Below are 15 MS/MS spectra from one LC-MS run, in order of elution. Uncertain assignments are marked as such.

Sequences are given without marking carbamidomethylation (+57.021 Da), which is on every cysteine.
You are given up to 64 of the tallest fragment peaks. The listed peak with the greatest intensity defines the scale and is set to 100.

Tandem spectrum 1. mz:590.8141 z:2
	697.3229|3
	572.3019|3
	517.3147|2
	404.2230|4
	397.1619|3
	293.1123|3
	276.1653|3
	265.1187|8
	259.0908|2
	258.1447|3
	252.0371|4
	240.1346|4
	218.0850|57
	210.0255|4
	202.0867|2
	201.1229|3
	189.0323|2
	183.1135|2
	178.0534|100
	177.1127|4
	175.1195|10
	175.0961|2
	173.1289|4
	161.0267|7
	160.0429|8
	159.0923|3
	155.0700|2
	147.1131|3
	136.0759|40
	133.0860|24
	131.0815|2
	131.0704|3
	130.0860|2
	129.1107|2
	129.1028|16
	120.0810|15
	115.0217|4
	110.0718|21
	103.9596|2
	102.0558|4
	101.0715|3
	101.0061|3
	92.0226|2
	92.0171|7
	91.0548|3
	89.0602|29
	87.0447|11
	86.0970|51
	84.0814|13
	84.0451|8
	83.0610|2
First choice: unidentified

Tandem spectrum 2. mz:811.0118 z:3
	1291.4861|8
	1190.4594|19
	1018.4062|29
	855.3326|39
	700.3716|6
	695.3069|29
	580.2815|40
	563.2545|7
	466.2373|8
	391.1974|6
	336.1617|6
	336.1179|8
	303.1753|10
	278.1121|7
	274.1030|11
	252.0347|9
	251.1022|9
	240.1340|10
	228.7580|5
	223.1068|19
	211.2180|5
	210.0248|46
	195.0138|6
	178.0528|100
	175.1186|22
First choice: QKNYLASYGDTGDYCDNYQR
Chance of being right: 90%
Lower-ranked matches: n/a
PTMs: only the fixed ones; Intensity explained: 62%; Residues the ladder does not order: Q1-D10, G12-D13
Fragment assignments:
	1291.4861|8 y10
	1190.4594|19 y9
	1018.4062|29 y7
	855.3326|39 y6
	700.3716|6 b6-H2O
	695.3069|29 y5
	580.2815|40 y4
	563.2545|7 y4-NH3
	466.2373|8 y3
	391.1974|6 NYL internal
	336.1617|6 n/a
	336.1179|8 YGD internal
	303.1753|10 y2
	278.1121|7 NY internal
	274.1030|11 GDT internal
	252.0347|9 n/a
	251.1022|9 SY internal
	240.1340|10 b2-NH3
	228.7580|5 n/a
	223.1068|19 SY-CO internal
	211.2180|5 n/a
	210.0248|46 n/a
	195.0138|6 n/a
	178.0528|100 n/a
	175.1186|22 y1

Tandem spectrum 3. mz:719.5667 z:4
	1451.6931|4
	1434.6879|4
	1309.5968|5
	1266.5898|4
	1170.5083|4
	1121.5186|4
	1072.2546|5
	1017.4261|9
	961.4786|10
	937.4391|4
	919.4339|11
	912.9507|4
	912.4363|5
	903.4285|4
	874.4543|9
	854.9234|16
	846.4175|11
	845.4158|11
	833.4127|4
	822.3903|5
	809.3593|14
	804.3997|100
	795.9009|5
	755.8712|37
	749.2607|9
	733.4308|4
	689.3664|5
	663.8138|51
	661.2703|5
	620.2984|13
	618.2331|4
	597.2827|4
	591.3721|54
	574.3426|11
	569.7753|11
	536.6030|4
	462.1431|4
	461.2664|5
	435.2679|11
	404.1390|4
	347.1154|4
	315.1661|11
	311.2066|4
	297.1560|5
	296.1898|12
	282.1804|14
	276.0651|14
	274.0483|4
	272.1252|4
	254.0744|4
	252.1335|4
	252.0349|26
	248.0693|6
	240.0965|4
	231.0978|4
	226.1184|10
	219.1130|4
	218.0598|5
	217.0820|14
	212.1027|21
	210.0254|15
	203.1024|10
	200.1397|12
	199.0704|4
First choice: AKDCWGCSSDTPALSTCSNADIFRR
Chance of being right: 90%
Lower-ranked matches: n/a
PTMs: only the fixed ones; Intensity explained: 67%; Residues the ladder does not order: A1-K2, C4-W5, G6-S9, A13-L14, C17-D21, I22-R25
Fragment assignments:
	1451.6931|4 n/a
	1434.6879|4 n/a
	1309.5968|5 y11-NH3
	1266.5898|4 n/a
	1170.5083|4 n/a
	1121.5186|4 y9-NH3
	1072.2546|5 n/a
	1017.4261|9 n/a
	961.4786|10 y8-NH3
	937.4391|4 n/a
	919.4339|11 n/a
	912.9507|4 n/a
	912.4363|5 y16(2+)
	903.4285|4 y16-H2O(2+)
	874.4543|9 y7-NH3
	854.9234|16 y15(2+)
	846.4175|11 y15-NH3(2+)
	845.4158|11 n/a
	833.4127|4 n/a
	822.3903|5 n/a
	809.3593|14 n/a
	804.3997|100 y14(2+)
	795.9009|5 n/a
	755.8712|37 y13(2+)
	749.2607|9 n/a
	733.4308|4 n/a
	689.3664|5 y5-NH3
	663.8138|51 y11(2+)
	661.2703|5 b5
	620.2984|13 y10(2+)
	618.2331|4 n/a
	597.2827|4 n/a
	591.3721|54 y4
	574.3426|11 y4-NH3
	569.7753|11 y9(2+)
	536.6030|4 y14(3+)
	462.1431|4 DCW internal
	461.2664|5 y3-NH3
	435.2679|11 n/a
	404.1390|4 CWG internal
	347.1154|4 CW internal
	315.1661|11 b3
	311.2066|4 n/a
	297.1560|5 b3-H2O
	296.1898|12 y4(2+)
	282.1804|14 PAL internal
	276.0651|14 DC internal
	274.0483|4 n/a
	272.1252|4 n/a
	254.0744|4 n/a
	252.1335|4 n/a
	252.0349|26 n/a
	248.0693|6 CS internal
	240.0965|4 n/a
	231.0978|4 n/a
	226.1184|10 n/a
	219.1130|4 n/a
	218.0598|5 GC internal
	217.0820|14 DT internal
	212.1027|21 n/a
	210.0254|15 n/a
	203.1024|10 n/a
	200.1397|12 b2
	199.0704|4 DT-H2O internal

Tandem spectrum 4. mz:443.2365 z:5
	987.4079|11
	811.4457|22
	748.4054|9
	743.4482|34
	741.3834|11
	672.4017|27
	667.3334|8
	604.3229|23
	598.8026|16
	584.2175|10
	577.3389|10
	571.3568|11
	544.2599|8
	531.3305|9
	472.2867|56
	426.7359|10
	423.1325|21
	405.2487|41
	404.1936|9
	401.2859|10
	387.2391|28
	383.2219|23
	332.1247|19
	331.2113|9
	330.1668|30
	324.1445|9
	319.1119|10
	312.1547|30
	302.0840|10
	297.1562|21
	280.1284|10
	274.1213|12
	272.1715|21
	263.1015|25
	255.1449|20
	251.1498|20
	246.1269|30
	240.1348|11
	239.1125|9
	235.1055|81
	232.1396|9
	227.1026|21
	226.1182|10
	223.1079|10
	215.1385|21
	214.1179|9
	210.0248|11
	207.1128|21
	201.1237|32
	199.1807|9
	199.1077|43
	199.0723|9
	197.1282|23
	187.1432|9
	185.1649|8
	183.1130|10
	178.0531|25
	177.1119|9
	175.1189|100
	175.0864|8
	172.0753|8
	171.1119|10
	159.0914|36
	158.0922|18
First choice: KYIVDFLHTNESFSSIRR
Chance of being right: 90%
Lower-ranked matches: n/a
PTMs: none; Intensity explained: 21%; Residues the ladder does not order: K1-I3, V4-L7, T9-E11, F13-S14, S15-R17
Fragment assignments:
	987.4079|11 n/a
	811.4457|22 n/a
	748.4054|9 b6-H2O
	743.4482|34 n/a
	741.3834|11 n/a
	672.4017|27 n/a
	667.3334|8 y11(2+)
	604.3229|23 n/a
	598.8026|16 y10(2+)
	584.2175|10 n/a
	577.3389|10 n/a
	571.3568|11 n/a
	544.2599|8 n/a
	531.3305|9 y4
	472.2867|56 n/a
	426.7359|10 y7(2+)
	423.1325|21 n/a
	405.2487|41 b3
	404.1936|9 n/a
	401.2859|10 n/a
	387.2391|28 b3-H2O
	383.2219|23 y6(2+)
	332.1247|19 n/a
	331.2113|9 n/a
	330.1668|30 n/a
	324.1445|9 n/a
	319.1119|10 n/a
	312.1547|30 n/a
	302.0840|10 n/a
	297.1562|21 n/a
	280.1284|10 n/a
	274.1213|12 n/a
	272.1715|21 n/a
	263.1015|25 n/a
	255.1449|20 n/a
	251.1498|20 n/a
	246.1269|30 n/a
	240.1348|11 n/a
	239.1125|9 n/a
	235.1055|81 n/a
	232.1396|9 n/a
	227.1026|21 n/a
	226.1182|10 n/a
	223.1079|10 n/a
	215.1385|21 n/a
	214.1179|9 n/a
	210.0248|11 n/a
	207.1128|21 n/a
	201.1237|32 n/a
	199.1807|9 n/a
	199.1077|43 n/a
	199.0723|9 n/a
	197.1282|23 n/a
	187.1432|9 n/a
	185.1649|8 n/a
	183.1130|10 n/a
	178.0531|25 n/a
	177.1119|9 n/a
	175.1189|100 y1
	175.0864|8 n/a
	172.0753|8 n/a
	171.1119|10 n/a
	159.0914|36 n/a
	158.0922|18 y1-NH3

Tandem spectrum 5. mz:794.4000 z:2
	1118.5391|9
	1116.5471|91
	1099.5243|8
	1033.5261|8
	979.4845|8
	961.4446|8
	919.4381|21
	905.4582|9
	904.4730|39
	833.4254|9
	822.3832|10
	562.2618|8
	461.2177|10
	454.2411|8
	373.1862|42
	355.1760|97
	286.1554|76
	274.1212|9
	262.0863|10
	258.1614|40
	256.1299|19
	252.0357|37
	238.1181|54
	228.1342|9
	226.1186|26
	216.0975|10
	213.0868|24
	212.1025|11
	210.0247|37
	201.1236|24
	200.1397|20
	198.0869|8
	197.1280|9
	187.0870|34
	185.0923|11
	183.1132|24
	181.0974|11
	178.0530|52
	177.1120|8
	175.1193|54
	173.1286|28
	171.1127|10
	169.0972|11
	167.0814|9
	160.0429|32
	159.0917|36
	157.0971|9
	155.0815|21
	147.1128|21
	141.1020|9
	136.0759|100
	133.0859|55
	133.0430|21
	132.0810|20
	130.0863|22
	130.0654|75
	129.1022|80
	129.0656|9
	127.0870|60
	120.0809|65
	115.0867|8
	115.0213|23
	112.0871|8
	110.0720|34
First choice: VWSVPDASCAQVLR
Chance of being right: 90%
Lower-ranked matches: n/a
PTMs: only the fixed ones; Intensity explained: 30%; Residues the ladder does not order: V1-W2, P5-D6, S8-L13
Fragment assignments:
	1118.5391|9 n/a
	1116.5471|91 y10
	1099.5243|8 y10-NH3
	1033.5261|8 n/a
	979.4845|8 n/a
	961.4446|8 n/a
	919.4381|21 n/a
	905.4582|9 n/a
	904.4730|39 y8
	833.4254|9 y7
	822.3832|10 n/a
	562.2618|8 n/a
	461.2177|10 n/a
	454.2411|8 b4-H2O
	373.1862|42 b3
	355.1760|97 b3-H2O
	286.1554|76 b2
	274.1212|9 n/a
	262.0863|10 n/a
	258.1614|40 a2
	256.1299|19 n/a
	252.0357|37 n/a
	238.1181|54 n/a
	228.1342|9 n/a
	226.1186|26 n/a
	216.0975|10 n/a
	213.0868|24 n/a
	212.1025|11 n/a
	210.0247|37 n/a
	201.1236|24 n/a
	200.1397|20 n/a
	198.0869|8 n/a
	197.1280|9 n/a
	187.0870|34 n/a
	185.0923|11 n/a
	183.1132|24 n/a
	181.0974|11 n/a
	178.0530|52 n/a
	177.1120|8 n/a
	175.1193|54 y1
	173.1286|28 n/a
	171.1127|10 n/a
	169.0972|11 n/a
	167.0814|9 n/a
	160.0429|32 n/a
	159.0917|36 imm. W
	157.0971|9 n/a
	155.0815|21 n/a
	147.1128|21 n/a
	141.1020|9 n/a
	136.0759|100 n/a
	133.0859|55 n/a
	133.0430|21 imm. C(cam)
	132.0810|20 n/a
	130.0863|22 n/a
	130.0654|75 n/a
	129.1022|80 n/a
	129.0656|9 n/a
	127.0870|60 n/a
	120.0809|65 n/a
	115.0867|8 n/a
	115.0213|23 n/a
	112.0871|8 imm. R-NH3
	110.0720|34 n/a

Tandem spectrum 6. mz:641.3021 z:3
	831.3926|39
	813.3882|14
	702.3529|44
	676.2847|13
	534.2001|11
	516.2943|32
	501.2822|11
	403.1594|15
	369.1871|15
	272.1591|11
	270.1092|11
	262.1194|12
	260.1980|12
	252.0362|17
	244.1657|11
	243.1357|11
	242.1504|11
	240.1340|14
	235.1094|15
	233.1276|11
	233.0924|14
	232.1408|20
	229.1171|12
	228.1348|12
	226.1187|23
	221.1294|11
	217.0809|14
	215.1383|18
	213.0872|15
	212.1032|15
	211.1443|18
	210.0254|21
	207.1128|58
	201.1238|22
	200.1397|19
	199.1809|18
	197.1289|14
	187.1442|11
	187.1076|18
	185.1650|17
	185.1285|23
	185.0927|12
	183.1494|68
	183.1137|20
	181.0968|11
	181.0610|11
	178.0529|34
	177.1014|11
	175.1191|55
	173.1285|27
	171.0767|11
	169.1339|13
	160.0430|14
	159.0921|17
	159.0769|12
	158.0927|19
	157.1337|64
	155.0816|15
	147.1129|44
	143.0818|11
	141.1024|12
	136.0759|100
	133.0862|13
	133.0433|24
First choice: FSIQNMCPIEGEGNIGR
Chance of being right: 90%
Lower-ranked matches: n/a
PTMs: only the fixed ones; Intensity explained: 24%; Residues the ladder does not order: F1-S2, I3-I9, G11-E12, G13-I15
Fragment assignments:
	831.3926|39 y8
	813.3882|14 y8-H2O
	702.3529|44 y7
	676.2847|13 n/a
	534.2001|11 n/a
	516.2943|32 y5
	501.2822|11 n/a
	403.1594|15 n/a
	369.1871|15 n/a
	272.1591|11 n/a
	270.1092|11 n/a
	262.1194|12 n/a
	260.1980|12 n/a
	252.0362|17 n/a
	244.1657|11 n/a
	243.1357|11 n/a
	242.1504|11 n/a
	240.1340|14 n/a
	235.1094|15 b2
	233.1276|11 n/a
	233.0924|14 n/a
	232.1408|20 y2
	229.1171|12 n/a
	228.1348|12 n/a
	226.1187|23 n/a
	221.1294|11 n/a
	217.0809|14 n/a
	215.1383|18 n/a
	213.0872|15 n/a
	212.1032|15 n/a
	211.1443|18 n/a
	210.0254|21 n/a
	207.1128|58 a2
	201.1238|22 n/a
	200.1397|19 n/a
	199.1809|18 n/a
	197.1289|14 n/a
	187.1442|11 n/a
	187.1076|18 n/a
	185.1650|17 n/a
	185.1285|23 n/a
	185.0927|12 n/a
	183.1494|68 n/a
	183.1137|20 n/a
	181.0968|11 n/a
	181.0610|11 n/a
	178.0529|34 n/a
	177.1014|11 n/a
	175.1191|55 y1
	173.1285|27 n/a
	171.0767|11 n/a
	169.1339|13 n/a
	160.0430|14 n/a
	159.0921|17 n/a
	159.0769|12 n/a
	158.0927|19 y1-NH3
	157.1337|64 n/a
	155.0816|15 n/a
	147.1129|44 n/a
	143.0818|11 n/a
	141.1024|12 n/a
	136.0759|100 n/a
	133.0862|13 n/a
	133.0433|24 imm. C(cam)

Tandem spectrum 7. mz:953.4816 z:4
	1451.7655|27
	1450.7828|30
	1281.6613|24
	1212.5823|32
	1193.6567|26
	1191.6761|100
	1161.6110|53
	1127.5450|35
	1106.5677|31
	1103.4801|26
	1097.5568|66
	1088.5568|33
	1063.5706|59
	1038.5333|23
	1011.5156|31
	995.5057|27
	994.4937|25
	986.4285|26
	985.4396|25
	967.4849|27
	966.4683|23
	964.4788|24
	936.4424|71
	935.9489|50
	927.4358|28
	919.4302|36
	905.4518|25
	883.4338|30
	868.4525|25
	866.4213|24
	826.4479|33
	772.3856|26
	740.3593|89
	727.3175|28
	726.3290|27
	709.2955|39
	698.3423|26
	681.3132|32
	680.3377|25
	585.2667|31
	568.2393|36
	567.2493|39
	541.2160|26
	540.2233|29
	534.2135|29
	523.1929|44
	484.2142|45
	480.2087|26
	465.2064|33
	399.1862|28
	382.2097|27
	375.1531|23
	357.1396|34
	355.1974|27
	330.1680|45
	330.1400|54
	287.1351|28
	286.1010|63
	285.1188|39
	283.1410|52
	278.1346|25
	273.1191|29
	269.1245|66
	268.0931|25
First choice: TGNGPMSVCVKPEIERDPLLKPANSNTLGQTLDSTA
Chance of being right: 60%
Lower-ranked matches: something unlisted - 40%
Fragment assignments:
	1451.7655|27 n/a
	1450.7828|30 n/a
	1281.6613|24 n/a
	1212.5823|32 n/a
	1193.6567|26 n/a
	1191.6761|100 n/a
	1161.6110|53 b21(2+)
	1127.5450|35 n/a
	1106.5677|31 y21(2+)
	1103.4801|26 n/a
	1097.5568|66 b20(2+)
	1088.5568|33 b20-H2O(2+)
	1063.5706|59 n/a
	1038.5333|23 n/a
	1011.5156|31 n/a
	995.5057|27 n/a
	994.4937|25 n/a
	986.4285|26 n/a
	985.4396|25 b10-H2O
	967.4849|27 n/a
	966.4683|23 n/a
	964.4788|24 n/a
	936.4424|71 b17(2+) isotope
	935.9489|50 b17(2+)
	927.4358|28 b17-NH3(2+)
	919.4302|36 n/a
	905.4518|25 y9
	883.4338|30 n/a
	868.4525|25 n/a
	866.4213|24 n/a
	826.4479|33 n/a
	772.3856|26 n/a
	740.3593|89 PEIERD internal
	727.3175|28 b8-NH3
	726.3290|27 b8-H2O
	709.2955|39 n/a
	698.3423|26 n/a
	681.3132|32 n/a
	680.3377|25 n/a
	585.2667|31 PANSNT internal
	568.2393|36 n/a
	567.2493|39 n/a
	541.2160|26 b6-NH3
	540.2233|29 b6-H2O
	534.2135|29 n/a
	523.1929|44 n/a
	484.2142|45 PANSN internal
	480.2087|26 n/a
	465.2064|33 n/a
	399.1862|28 n/a
	382.2097|27 n/a
	375.1531|23 y4-H2O
	357.1396|34 n/a
	355.1974|27 KPE internal
	330.1680|45 TLD internal
	330.1400|54 b4
	287.1351|28 GQT internal
	286.1010|63 n/a
	285.1188|39 n/a
	283.1410|52 PAN internal
	278.1346|25 y3
	273.1191|29 b3
	269.1245|66 NGP internal
	268.0931|25 n/a

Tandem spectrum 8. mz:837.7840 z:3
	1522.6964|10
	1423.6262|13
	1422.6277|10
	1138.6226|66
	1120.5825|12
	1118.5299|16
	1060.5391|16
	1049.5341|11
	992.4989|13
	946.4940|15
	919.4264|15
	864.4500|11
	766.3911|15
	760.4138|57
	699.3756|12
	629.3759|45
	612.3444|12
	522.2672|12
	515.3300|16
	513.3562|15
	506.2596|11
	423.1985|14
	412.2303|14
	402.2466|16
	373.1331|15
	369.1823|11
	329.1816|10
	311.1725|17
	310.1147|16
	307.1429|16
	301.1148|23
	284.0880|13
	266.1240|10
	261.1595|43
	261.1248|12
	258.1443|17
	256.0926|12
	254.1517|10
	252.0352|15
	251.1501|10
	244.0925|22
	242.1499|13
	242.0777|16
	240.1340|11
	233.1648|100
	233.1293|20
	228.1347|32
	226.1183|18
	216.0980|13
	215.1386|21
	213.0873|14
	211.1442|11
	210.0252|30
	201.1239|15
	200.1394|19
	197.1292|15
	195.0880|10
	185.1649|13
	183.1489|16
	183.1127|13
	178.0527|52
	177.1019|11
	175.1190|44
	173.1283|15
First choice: LFLDSALNEELKPGTALSSLHQK
Chance of being right: 90%
Lower-ranked matches: n/a
PTMs: none; Intensity explained: 28%; Residues the ladder does not order: L1-F2, L3-L7, N8-K12, P13-L17, S19-L20, H21-K23
Fragment assignments:
	1522.6964|10 n/a
	1423.6262|13 n/a
	1422.6277|10 n/a
	1138.6226|66 y11
	1120.5825|12 n/a
	1118.5299|16 n/a
	1060.5391|16 y20-H2O(2+)
	1049.5341|11 n/a
	992.4989|13 n/a
	946.4940|15 n/a
	919.4264|15 n/a
	864.4500|11 n/a
	766.3911|15 n/a
	760.4138|57 b7
	699.3756|12 y6
	629.3759|45 n/a
	612.3444|12 y5
	522.2672|12 n/a
	515.3300|16 n/a
	513.3562|15 n/a
	506.2596|11 n/a
	423.1985|14 n/a
	412.2303|14 y3
	402.2466|16 n/a
	373.1331|15 NEE internal
	369.1823|11 n/a
	329.1816|10 n/a
	311.1725|17 n/a
	310.1147|16 n/a
	307.1429|16 n/a
	301.1148|23 n/a
	284.0880|13 n/a
	266.1240|10 n/a
	261.1595|43 b2
	261.1248|12 n/a
	258.1443|17 y2-NH3
	256.0926|12 n/a
	254.1517|10 n/a
	252.0352|15 n/a
	251.1501|10 n/a
	244.0925|22 n/a
	242.1499|13 n/a
	242.0777|16 n/a
	240.1340|11 n/a
	233.1648|100 a2
	233.1293|20 n/a
	228.1347|32 n/a
	226.1183|18 n/a
	216.0980|13 n/a
	215.1386|21 n/a
	213.0873|14 n/a
	211.1442|11 n/a
	210.0252|30 n/a
	201.1239|15 n/a
	200.1394|19 n/a
	197.1292|15 n/a
	195.0880|10 n/a
	185.1649|13 n/a
	183.1489|16 n/a
	183.1127|13 n/a
	178.0527|52 n/a
	177.1019|11 n/a
	175.1190|44 n/a
	173.1283|15 n/a

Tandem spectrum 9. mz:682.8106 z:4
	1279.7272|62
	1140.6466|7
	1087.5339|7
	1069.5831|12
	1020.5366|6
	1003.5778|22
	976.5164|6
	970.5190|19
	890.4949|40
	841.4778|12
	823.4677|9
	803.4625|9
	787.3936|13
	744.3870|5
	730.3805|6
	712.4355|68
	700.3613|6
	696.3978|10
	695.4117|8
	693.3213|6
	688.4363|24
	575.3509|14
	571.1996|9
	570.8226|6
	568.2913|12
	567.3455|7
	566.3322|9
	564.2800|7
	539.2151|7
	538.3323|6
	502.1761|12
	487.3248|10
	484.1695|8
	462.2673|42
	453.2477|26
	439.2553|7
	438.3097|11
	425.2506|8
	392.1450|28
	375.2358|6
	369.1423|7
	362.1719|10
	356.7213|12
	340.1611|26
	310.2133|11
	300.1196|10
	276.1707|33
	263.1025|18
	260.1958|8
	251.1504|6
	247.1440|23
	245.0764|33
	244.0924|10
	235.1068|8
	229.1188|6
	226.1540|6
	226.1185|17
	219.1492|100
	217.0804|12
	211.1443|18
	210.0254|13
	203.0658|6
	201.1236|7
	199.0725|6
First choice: SSSPSDSDTSGFSSGSDHLSDLISSLR
Chance of being right: 90%
Lower-ranked matches: n/a
PTMs: none; Intensity explained: 20%; Residues the ladder does not order: S1-F12, G15-D17, S25-R27
Fragment assignments:
	1279.7272|62 n/a
	1140.6466|7 y10
	1087.5339|7 n/a
	1069.5831|12 n/a
	1020.5366|6 n/a
	1003.5778|22 y9
	976.5164|6 n/a
	970.5190|19 n/a
	890.4949|40 y8
	841.4778|12 n/a
	823.4677|9 n/a
	803.4625|9 y7
	787.3936|13 y15(2+)
	744.3870|5 n/a
	730.3805|6 n/a
	712.4355|68 n/a
	700.3613|6 y13(2+)
	696.3978|10 n/a
	695.4117|8 n/a
	693.3213|6 n/a
	688.4363|24 y6
	575.3509|14 y5
	571.1996|9 n/a
	570.8226|6 y10(2+)
	568.2913|12 n/a
	567.3455|7 n/a
	566.3322|9 n/a
	564.2800|7 n/a
	539.2151|7 n/a
	538.3323|6 n/a
	502.1761|12 n/a
	487.3248|10 n/a
	484.1695|8 n/a
	462.2673|42 y4
	453.2477|26 n/a
	439.2553|7 n/a
	438.3097|11 n/a
	425.2506|8 n/a
	392.1450|28 n/a
	375.2358|6 y3
	369.1423|7 n/a
	362.1719|10 n/a
	356.7213|12 n/a
	340.1611|26 n/a
	310.2133|11 n/a
	300.1196|10 n/a
	276.1707|33 n/a
	263.1025|18 n/a
	260.1958|8 n/a
	251.1504|6 n/a
	247.1440|23 n/a
	245.0764|33 n/a
	244.0924|10 b3-H2O
	235.1068|8 n/a
	229.1188|6 n/a
	226.1540|6 n/a
	226.1185|17 n/a
	219.1492|100 n/a
	217.0804|12 n/a
	211.1443|18 n/a
	210.0254|13 n/a
	203.0658|6 n/a
	201.1236|7 n/a
	199.0725|6 n/a

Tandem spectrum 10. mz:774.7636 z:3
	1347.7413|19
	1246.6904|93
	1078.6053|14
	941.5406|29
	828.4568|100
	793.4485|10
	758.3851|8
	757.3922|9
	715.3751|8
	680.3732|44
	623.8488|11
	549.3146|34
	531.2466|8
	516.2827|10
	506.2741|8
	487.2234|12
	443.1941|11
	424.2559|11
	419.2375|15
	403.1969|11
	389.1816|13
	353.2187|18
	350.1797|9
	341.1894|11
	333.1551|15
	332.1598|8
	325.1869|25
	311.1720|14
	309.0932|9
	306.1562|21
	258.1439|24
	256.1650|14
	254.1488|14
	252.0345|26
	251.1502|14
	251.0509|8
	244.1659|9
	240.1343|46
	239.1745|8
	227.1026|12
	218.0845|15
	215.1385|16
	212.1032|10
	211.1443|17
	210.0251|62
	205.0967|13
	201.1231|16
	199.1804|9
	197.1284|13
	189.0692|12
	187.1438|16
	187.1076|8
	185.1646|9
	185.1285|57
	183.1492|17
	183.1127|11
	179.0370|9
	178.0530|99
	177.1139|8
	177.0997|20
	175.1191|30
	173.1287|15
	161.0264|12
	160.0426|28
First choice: ALASVYGVTLTPAHLPNLELSR
Chance of being right: 90%
Lower-ranked matches: n/a
PTMs: none; Intensity explained: 39%; Residues the ladder does not order: A1-L2, S4-L10, P12-A13, P16-S21
Fragment assignments:
	1347.7413|19 y12
	1246.6904|93 y11
	1078.6053|14 y9
	941.5406|29 y8
	828.4568|100 y7
	793.4485|10 n/a
	758.3851|8 n/a
	757.3922|9 n/a
	715.3751|8 n/a
	680.3732|44 n/a
	623.8488|11 y11(2+)
	549.3146|34 n/a
	531.2466|8 n/a
	516.2827|10 n/a
	506.2741|8 n/a
	487.2234|12 n/a
	443.1941|11 n/a
	424.2559|11 b5-H2O
	419.2375|15 PAHL internal
	403.1969|11 n/a
	389.1816|13 n/a
	353.2187|18 n/a
	350.1797|9 n/a
	341.1894|11 n/a
	333.1551|15 n/a
	332.1598|8 n/a
	325.1869|25 b4-H2O
	311.1720|14 n/a
	309.0932|9 n/a
	306.1562|21 PAH internal
	258.1439|24 ASV internal
	256.1650|14 b3
	254.1488|14 n/a
	252.0345|26 n/a
	251.1502|14 n/a
	251.0509|8 n/a
	244.1659|9 n/a
	240.1343|46 ASV-H2O internal
	239.1745|8 n/a
	227.1026|12 n/a
	218.0845|15 n/a
	215.1385|16 n/a
	212.1032|10 n/a
	211.1443|17 n/a
	210.0251|62 n/a
	205.0967|13 n/a
	201.1231|16 n/a
	199.1804|9 n/a
	197.1284|13 n/a
	189.0692|12 n/a
	187.1438|16 n/a
	187.1076|8 n/a
	185.1646|9 n/a
	185.1285|57 b2
	183.1492|17 n/a
	183.1127|11 n/a
	179.0370|9 n/a
	178.0530|99 n/a
	177.1139|8 n/a
	177.0997|20 n/a
	175.1191|30 y1
	173.1287|15 n/a
	161.0264|12 n/a
	160.0426|28 n/a

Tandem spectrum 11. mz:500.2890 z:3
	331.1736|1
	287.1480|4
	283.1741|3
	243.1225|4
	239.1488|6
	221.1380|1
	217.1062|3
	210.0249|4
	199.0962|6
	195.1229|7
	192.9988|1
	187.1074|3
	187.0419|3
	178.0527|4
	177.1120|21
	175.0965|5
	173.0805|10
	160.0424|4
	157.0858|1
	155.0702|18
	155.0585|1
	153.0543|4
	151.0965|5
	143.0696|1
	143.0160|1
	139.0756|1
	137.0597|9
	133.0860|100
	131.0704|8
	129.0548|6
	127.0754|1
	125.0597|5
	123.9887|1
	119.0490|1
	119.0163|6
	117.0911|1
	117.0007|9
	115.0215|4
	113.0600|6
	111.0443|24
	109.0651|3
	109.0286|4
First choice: no reliable match

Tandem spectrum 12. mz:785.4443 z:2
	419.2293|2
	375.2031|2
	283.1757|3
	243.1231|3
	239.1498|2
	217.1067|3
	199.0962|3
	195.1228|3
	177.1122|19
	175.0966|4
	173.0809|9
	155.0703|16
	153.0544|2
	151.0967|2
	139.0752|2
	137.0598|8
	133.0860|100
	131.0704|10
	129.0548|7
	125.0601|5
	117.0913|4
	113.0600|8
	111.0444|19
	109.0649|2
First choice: unknown

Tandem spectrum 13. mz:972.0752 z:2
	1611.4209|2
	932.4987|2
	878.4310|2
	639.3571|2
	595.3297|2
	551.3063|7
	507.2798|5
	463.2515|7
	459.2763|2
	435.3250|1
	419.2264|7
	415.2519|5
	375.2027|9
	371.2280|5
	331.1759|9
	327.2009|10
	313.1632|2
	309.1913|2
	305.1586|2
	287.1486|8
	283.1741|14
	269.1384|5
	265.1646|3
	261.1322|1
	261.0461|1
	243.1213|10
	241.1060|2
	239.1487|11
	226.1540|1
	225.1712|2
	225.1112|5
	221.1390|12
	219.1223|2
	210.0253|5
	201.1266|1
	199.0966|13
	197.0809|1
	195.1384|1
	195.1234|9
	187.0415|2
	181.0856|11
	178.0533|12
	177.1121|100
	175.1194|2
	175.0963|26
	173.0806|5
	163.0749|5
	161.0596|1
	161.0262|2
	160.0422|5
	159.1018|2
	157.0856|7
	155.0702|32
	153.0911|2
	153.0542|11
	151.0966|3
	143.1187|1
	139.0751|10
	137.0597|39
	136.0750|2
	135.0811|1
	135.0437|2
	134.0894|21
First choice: no confident match

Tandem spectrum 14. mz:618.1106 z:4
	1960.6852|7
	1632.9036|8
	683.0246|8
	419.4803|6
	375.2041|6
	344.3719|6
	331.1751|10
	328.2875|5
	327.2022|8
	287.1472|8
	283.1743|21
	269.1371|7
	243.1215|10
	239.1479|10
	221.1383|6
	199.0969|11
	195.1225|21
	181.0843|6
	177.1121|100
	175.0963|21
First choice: unassigned

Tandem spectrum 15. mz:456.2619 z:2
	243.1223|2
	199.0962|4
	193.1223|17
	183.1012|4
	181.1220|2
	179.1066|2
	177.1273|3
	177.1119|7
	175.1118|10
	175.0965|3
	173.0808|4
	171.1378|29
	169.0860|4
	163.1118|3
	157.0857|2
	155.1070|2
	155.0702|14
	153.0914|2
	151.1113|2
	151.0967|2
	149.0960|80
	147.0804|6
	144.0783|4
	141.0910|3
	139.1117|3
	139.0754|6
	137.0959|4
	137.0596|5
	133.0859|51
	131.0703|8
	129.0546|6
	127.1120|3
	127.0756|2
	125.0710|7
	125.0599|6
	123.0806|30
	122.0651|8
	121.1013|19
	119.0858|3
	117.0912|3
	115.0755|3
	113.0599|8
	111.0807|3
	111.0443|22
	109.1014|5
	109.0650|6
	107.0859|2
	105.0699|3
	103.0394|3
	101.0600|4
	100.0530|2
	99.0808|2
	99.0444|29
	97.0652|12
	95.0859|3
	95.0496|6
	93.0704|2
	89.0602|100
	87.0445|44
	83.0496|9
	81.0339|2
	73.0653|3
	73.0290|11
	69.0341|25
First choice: no reliable match

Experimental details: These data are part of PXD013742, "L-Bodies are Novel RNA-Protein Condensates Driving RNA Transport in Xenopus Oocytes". The biological source of the sample is Xenopus laevis. Sample conditions: material: oocyte lysate, cross-linked, size-exclusion void-volume fractions; time: stage II oocyte. The digesting enzyme was trypsin. Recorded on Q Exactive.